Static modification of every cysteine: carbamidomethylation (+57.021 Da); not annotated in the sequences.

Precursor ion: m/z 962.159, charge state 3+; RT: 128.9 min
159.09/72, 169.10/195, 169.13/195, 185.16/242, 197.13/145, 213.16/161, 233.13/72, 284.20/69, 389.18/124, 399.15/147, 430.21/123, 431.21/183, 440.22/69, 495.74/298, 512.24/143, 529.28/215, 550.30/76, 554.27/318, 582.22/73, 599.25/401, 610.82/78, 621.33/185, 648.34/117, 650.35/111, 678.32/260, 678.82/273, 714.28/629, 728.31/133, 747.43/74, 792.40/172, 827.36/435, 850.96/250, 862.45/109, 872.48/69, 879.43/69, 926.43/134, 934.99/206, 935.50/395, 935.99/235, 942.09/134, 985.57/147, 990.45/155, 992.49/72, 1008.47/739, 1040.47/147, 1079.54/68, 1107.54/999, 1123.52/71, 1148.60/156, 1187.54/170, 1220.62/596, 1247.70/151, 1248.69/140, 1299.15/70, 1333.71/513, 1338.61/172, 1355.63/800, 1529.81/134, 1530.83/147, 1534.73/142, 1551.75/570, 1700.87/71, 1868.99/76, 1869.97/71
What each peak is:
* 599.25 = y7
* 714.28 = y8
* 827.36 = y9
* 926.43 = y10
* 1040.47 = y11
* 1187.54 = y12
* 1355.63 = y14
* 678.32 = y14^2
* 1551.75 = y16
* 550.30 = b5
* 621.33 = b6
* 792.40 = b8
* 879.43 = b9
* 440.22 = b9^2
* 1008.47 = b10
* 1107.54 = b11
* 554.27 = b11^2
* 1220.62 = b12
* 610.82 = b12^2
* 1333.71 = b13
* 1529.81 = b15
* 582.22 = y7-NH3
* 1338.61 = y14-NH3
* 1534.73 = y16-NH3
* 431.21 = b9-H2O^2
* 990.45 = b10-H2O
* 495.74 = b10-H2O^2
* 1079.54 = a11
* 169.10 = internal-PA
* 169.13 = internal-PV-CO
* 185.16 = internal-VI-CO
* 197.13 = internal-PV
* 213.16 = internal-VI
* 430.21 = internal-PAFN
* 529.28 = internal-PAFNV
Leading candidate: HIADLAGNSEVILPVPAFNVIN[+0.9840]GGSHAGN, 0.99
PTMs: deamidation on N22 | Calculated monoisotopic mass: 2883.4515 Da | Backbone bonds with an ion: 15 of 28 | Protein: Alpha-enolase (ENO1, P06733) | Location: 133-161 | Taxon: Homo sapiens | Measured neutral mass: 2883.455 Da

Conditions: Sample: Homo sapiens. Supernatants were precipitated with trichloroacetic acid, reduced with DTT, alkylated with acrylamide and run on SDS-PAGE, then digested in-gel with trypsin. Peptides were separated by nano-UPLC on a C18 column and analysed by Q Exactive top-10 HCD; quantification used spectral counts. Frag. method: HCD.